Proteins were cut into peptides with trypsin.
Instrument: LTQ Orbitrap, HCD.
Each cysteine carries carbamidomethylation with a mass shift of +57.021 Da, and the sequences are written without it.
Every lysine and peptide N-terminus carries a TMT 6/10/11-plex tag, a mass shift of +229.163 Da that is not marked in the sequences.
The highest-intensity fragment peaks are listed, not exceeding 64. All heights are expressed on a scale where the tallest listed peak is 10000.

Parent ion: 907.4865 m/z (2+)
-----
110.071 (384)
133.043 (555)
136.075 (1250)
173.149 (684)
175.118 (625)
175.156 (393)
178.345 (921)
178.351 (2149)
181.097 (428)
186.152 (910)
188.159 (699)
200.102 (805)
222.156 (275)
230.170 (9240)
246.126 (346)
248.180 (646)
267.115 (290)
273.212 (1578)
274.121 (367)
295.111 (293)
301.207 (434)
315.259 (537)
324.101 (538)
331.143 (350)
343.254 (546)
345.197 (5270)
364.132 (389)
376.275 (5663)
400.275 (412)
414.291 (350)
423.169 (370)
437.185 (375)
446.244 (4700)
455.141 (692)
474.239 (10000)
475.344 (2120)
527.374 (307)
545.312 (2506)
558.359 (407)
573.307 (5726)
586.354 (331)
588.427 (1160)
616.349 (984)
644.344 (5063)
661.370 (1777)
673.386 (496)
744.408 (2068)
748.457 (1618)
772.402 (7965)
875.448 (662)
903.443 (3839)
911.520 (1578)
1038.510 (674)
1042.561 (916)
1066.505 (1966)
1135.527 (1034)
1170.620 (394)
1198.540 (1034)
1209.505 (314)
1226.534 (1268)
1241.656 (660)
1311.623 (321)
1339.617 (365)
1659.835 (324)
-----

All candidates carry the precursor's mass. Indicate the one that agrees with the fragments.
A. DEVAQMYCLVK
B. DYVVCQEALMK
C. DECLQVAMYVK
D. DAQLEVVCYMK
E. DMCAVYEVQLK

Option: A; peptide: DEVAQMYCLVK. Match counts for b and y ions: 17 for A, 2 for B, 5 for C, 2 for D and 2 for E.

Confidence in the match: probable, 90%
Fragment annotation: 474.239 b2; 230.170 whole tag; 772.402 b5; 573.307 b3; 376.275 y1; 345.197 b1; 644.344 b4; 446.244 a2; 903.443 b6; 545.312 a3; 475.344 y2; 744.408 a5; 1066.505 b7; 748.457 y4; 911.520 y5; 1226.534 b8; 136.075 Imm-Y; 588.427 y3; 1198.540 a8; 616.349 a4; 1042.561 y6; 200.102 int. AQ; 455.141 int. MYC; 1038.510 a7; 875.448 a6; 1241.656 y8; 133.043 Imm-C(cam); 324.101 int. YC; 1170.620 y7; 437.185 int. YCL; 423.169 int. QMY; 274.121 int. CL; 1339.617 b9; 331.143 int. AQM; 246.126 int. CL-CO; 1311.623 a9; 1209.505 b8-NH3; 295.111 int. MY; 267.115 int. MY-CO